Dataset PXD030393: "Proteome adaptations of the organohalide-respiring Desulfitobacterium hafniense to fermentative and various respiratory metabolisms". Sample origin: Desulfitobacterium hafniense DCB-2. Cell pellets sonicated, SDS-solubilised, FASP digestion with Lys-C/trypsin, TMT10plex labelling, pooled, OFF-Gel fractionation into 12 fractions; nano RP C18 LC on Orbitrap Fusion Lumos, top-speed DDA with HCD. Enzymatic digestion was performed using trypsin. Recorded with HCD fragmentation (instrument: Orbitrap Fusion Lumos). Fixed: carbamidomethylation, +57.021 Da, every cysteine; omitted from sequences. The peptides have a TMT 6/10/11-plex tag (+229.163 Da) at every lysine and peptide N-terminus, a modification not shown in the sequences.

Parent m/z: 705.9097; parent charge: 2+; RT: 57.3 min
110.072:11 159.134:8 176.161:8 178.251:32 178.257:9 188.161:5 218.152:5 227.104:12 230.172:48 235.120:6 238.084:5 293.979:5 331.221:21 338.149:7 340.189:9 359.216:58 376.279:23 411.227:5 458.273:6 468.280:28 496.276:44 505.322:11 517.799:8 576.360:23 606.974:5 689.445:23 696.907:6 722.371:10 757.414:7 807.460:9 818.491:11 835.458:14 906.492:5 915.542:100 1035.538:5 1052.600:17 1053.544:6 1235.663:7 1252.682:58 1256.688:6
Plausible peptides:
* EHPELAEK: 99%
Elemental formula: C57[13C]8H105N13[15N]2O19; Calculated mass: 1409.7920 Da; Intensity explained: 75%; Cleavages seen: 7 of 7; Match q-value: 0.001; Protein: Uncharacterized protein (Dhaf_0723, B8FW01); Taxon: Desulfitobacterium hafniense; Observed mass: 1409.805 Da; Residues whose order the peaks leave open: none
Fragment annotation: 110.072 (immonium H), 227.104 (int. PE), 230.172 (intact tag), 235.120 (int. HP), 331.221 (a1), 340.189 (int. PEL), 359.216 (b1), 376.279 (y1), 411.227 (int. PELA), 458.273 (y6++), 468.280 (a2), 496.276 (b2), 505.322 (y2), 517.799 (y7-H2O++), 576.360 (y3), 689.445 (y4), 696.907 (parent-H2O++), 722.371 (b4), 807.460 (a5), 818.491 (y5), 835.458 (b5), 906.492 (b6), 915.542 (y6), 1035.538 (b7), 1052.600 (y7)